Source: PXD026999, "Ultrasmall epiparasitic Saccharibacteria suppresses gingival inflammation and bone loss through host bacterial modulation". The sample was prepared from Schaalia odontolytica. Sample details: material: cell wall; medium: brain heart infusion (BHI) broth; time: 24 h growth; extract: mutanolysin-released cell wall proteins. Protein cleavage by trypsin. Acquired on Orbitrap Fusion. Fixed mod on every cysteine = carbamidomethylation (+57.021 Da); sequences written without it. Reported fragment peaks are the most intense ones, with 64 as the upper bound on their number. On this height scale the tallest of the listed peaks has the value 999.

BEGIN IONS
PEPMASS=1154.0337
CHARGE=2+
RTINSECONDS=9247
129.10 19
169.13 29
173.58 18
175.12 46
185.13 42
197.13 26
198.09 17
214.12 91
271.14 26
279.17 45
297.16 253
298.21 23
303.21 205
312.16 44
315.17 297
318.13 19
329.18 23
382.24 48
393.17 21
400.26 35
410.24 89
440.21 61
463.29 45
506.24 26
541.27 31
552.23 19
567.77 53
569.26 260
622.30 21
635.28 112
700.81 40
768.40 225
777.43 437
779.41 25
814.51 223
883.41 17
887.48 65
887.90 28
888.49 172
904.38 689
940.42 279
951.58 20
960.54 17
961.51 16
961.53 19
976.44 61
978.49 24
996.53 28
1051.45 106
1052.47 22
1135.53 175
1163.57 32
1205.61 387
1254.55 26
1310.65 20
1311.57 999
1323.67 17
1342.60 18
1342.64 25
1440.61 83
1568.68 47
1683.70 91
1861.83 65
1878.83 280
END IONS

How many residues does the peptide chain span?
20 residues in total.

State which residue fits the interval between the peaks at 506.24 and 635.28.
A gap of 129.04 fits glutamate (E), residue mass 129.04.

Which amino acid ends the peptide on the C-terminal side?
R, arginine.

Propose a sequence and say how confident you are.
{"VNTIPVDQEPYFPGDEAMER": 0.99}

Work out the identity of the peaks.
169.13 [internal PV-CO]; 175.12 [y(1)]; 197.13 [internal PV]; 214.12 [b(2)]; 297.16 [b(3)-H2O]; 312.16 [internal PVD]; 315.17 [b(3)]; 329.18 [internal NTI]; 410.24 [b(4)-H2O]; 440.21 [internal PVDQ]; 506.24 [y(4)]; 569.26 [internal PVDQE]; 635.28 [y(5)]; 904.38 [y(8)]; 940.42 [y(16)²⁺]; 978.49 [b(9)-H2O]; 1051.45 [y(9)]; 1311.57 [y(11)]; 1440.61 [y(12)]; 1568.68 [y(13)]; 1683.70 [y(14)]; 1861.83 [y(16)-H2O]